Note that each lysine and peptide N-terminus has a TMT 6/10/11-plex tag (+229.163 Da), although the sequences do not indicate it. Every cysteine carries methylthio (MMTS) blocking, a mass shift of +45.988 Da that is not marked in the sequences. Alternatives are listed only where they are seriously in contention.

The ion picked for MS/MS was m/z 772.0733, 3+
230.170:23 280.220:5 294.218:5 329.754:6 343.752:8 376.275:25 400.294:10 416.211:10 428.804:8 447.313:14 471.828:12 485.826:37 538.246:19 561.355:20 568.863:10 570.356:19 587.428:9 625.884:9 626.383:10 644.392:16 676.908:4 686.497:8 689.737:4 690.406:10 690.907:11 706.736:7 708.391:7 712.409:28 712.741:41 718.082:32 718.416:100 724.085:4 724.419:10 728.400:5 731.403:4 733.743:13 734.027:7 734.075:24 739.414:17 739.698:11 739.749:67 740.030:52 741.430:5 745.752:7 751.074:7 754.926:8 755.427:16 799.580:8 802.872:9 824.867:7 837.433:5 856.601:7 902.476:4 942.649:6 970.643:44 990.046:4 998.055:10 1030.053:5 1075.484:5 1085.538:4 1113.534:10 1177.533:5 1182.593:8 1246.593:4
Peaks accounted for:
mz,ion
376.275,y1
447.313,y2
561.355,y3
708.391,y4
837.433,y5
587.428,b1
294.218,b1++
686.497,b2
343.752,b2++
799.580,b3
400.294,b3++
856.601,b4
428.804,b4++
970.643,b5
485.826,b5++
644.392,y4-CH4SO
902.476,y6-CH4SO
1246.593,y9-H3PO4
568.863,b7-H3PO4++
625.884,b8-H3PO4++
690.406,b9-H3PO4++
754.926,b10-H3PO4++
942.649,a5
739.414,precursor-H3PO4+++
230.170,whole tag
626.383,b8-H3PO4++ isotope
690.907,b9-H3PO4++ isotope
Top candidate: KVLGNPS(ph)NEEM(ox)NAK
Reliability: firm
Calculated mass: 2313.2008 Da | Precursor error: -1.2 ppm | Bonds covered: 10 of 13 | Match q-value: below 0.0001 | Source protein: Myosin light chain 1/3, skeletal muscle isoform (Myl1, P05977) | Location: 87-100 | Protein's organism: Mus musculus | Measured neutral mass: 2313.198 Da | Order not fixed by the main ion series: P6-E9

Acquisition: In terms of species, the sample is from Mus musculus. Proteins were proteolysed with trypsin. Recorded on Orbitrap Fusion Lumos.